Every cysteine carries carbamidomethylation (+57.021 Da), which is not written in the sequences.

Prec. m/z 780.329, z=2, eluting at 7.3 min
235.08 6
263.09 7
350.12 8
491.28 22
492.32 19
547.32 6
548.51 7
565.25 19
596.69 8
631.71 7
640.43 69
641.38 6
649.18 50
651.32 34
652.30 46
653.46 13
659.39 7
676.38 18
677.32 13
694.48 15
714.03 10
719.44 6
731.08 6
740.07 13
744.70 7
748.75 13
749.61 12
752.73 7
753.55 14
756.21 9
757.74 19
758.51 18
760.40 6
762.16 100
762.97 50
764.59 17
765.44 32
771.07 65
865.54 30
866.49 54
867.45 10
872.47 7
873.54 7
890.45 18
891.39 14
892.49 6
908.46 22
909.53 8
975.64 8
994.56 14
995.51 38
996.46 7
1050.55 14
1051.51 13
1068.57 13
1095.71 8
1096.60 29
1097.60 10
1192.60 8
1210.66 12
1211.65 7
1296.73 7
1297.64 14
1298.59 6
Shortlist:
1. DFSNTETLCSEQ[+0.9840]K (95%)
Mods: deamidation on Q12 | Theoretical neutral mass: 1558.6457 Da | Cleavages seen: 8 of 12 | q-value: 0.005 | From protein: Ubiquitin carboxyl-terminal hydrolase 46 (Usp46, P62069) | Location: 214-226 | Taxon: Mus musculus | Stretches of unproven order: D1-F2, S10-K13
Interpreted peaks: 492.32 -> y4, 652.30 -> y5, 765.44 -> y6, 866.49 -> y7, 995.51 -> y8, 1096.60 -> y9, 1210.66 -> y10, 1297.64 -> y11, 649.18 -> y11^2, 263.09 -> b2, 350.12 -> b3, 565.25 -> b5, 694.48 -> b6, 908.46 -> b8, 1068.57 -> b9, 1192.60 -> y10-H2O, 640.43 -> y11-H2O^2, 714.03 -> y12-H2O^2, 547.32 -> b5-H2O, 676.38 -> b6-H2O, 890.45 -> b8-H2O, 1050.55 -> b9-H2O, 235.08 -> a2, 771.07 -> p-H2O^2, 653.46 -> y5+i, 867.45 -> y7+i, 909.53 -> b8+i, 996.46 -> y8+i, 1097.60 -> y9+i, 1211.65 -> y10+i, 1298.59 -> y11+i

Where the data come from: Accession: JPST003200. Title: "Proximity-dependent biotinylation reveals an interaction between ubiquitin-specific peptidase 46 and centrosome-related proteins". Sample organism: Mus musculus. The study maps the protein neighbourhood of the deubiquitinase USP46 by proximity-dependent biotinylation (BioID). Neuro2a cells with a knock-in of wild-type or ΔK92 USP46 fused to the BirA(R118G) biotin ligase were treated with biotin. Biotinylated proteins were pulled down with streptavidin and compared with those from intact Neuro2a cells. The sample: strain: Neuro2a; material: cells; treatment: biotin; extract: streptavidin pull-down, SDS-PAGE gel slice, in-gel trypsin digest; method: nanoLC C18, LTQ-Orbitrap Velos Pro, data-dependent CID. Enzymatic digestion was performed using trypsin. Fragment tolerance: 0.5 m/z.